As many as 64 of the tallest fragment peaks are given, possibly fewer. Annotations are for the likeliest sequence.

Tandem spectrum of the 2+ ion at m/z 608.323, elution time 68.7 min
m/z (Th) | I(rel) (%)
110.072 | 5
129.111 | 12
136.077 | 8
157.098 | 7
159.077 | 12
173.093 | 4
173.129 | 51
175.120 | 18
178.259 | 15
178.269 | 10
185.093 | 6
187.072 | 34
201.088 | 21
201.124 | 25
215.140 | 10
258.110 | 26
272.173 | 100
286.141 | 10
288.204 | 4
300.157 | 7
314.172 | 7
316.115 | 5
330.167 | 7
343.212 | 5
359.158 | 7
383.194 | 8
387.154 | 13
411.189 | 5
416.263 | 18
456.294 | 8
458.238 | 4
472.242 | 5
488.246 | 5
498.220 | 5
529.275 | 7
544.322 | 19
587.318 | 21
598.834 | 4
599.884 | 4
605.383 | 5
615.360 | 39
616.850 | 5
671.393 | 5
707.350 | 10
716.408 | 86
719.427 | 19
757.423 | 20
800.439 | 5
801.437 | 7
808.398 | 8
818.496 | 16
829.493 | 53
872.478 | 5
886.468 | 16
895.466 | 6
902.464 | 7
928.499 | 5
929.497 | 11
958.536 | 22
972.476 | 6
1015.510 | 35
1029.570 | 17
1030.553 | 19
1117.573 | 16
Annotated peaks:
ion	m/z
y1	175.120
y2	288.204
y4	416.263
y5	544.322
y6	615.360
y7	716.408
y8	829.493
y9	958.536
y10	1029.570
b2	187.072
b3	258.110
b4	387.154
a2	159.077
a4	359.158
int AEL	314.172
Rank 1: GEAELTAQGALR
How sure: very strong
Also possible: none close
Modified residues: none | Matched intensity: 38% | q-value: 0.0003 | Source protein: Phosphoenolpyruvate carboxykinase (ATP) (pckA, Q2KE66) | Residues: 41-52 | Taxon: Rhizobium etli | Neutral mass: 1214.631 Da

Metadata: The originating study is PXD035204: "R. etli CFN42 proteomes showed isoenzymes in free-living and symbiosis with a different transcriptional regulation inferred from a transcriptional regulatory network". Taxonomy: Rhizobium etli CFN 42. Recorded for this sample: strain: CFN42; material: bacteroids from root nodules; setting: symbiosis with Phaseolus vulgaris; time: 18 days post-inoculation. Digestion of the proteins employed trypsin. Measured on LTQ (HCD).